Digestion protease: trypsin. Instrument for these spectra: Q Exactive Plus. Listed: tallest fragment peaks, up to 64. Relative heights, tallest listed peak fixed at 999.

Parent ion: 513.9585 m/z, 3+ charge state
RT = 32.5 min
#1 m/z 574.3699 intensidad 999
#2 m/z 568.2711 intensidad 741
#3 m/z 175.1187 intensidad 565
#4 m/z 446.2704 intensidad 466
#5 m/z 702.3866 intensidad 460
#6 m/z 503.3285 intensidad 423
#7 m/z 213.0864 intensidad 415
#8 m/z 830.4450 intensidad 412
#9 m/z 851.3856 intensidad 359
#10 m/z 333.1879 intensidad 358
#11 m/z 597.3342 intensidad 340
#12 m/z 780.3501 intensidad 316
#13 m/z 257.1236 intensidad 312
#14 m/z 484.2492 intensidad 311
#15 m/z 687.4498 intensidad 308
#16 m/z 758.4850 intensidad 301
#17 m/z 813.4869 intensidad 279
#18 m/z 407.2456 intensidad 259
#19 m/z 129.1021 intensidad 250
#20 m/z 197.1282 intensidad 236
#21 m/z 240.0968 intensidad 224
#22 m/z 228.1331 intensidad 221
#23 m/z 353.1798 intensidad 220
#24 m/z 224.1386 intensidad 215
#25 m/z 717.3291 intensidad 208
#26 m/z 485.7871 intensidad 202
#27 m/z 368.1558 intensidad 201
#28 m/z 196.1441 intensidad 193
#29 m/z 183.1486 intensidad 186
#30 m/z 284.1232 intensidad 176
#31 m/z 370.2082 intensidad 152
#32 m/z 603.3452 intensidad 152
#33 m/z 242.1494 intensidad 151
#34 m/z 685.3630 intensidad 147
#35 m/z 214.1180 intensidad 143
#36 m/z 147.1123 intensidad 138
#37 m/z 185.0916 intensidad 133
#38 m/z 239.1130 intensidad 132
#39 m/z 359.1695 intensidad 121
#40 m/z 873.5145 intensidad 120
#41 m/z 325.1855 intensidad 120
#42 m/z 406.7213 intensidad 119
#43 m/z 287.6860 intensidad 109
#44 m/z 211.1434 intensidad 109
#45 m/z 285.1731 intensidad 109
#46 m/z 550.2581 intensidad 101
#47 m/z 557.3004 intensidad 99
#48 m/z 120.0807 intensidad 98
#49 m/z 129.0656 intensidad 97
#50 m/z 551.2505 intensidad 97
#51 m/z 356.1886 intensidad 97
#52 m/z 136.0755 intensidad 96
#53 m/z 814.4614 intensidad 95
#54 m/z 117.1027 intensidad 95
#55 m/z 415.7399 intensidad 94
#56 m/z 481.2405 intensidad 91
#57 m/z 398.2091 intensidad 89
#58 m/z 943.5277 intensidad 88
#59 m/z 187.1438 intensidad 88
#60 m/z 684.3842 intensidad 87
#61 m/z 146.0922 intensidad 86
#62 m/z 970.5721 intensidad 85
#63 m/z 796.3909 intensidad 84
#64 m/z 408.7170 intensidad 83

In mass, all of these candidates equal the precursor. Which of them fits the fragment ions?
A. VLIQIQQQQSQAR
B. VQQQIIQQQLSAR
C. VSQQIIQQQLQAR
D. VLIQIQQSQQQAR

Option B.

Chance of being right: 0.99
Identified fragments:
- y1, 175.12
- b2, 228.13
- y3, 333.19
- b3, 356.19
- internal QQI, 370.21
- y7-H2O^2, 406.72
- y4, 446.27
- b4, 484.25
- y5-NH3, 557.30
- b5, 597.33
- y6-NH3, 685.36
- y6, 702.39
- y7, 830.45
- y8, 943.53